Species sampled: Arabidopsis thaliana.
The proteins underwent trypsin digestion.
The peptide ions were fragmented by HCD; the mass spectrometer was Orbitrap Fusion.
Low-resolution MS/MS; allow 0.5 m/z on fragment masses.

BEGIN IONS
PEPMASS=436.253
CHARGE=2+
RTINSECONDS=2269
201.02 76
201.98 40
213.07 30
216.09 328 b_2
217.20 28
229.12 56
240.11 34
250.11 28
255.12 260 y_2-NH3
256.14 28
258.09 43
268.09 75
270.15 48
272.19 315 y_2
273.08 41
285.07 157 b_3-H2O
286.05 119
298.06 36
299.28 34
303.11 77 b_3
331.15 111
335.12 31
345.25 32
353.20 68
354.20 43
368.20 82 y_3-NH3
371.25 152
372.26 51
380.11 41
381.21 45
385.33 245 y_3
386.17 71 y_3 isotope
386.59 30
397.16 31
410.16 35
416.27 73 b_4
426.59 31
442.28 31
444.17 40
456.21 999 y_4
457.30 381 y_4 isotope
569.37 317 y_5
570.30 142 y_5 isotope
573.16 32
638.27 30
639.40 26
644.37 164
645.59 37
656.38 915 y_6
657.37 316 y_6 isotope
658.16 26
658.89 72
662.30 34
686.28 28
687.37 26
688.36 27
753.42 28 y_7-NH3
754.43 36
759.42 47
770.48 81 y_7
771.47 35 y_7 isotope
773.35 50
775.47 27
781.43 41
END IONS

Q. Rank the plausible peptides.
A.
1. TNSLALPR (99%)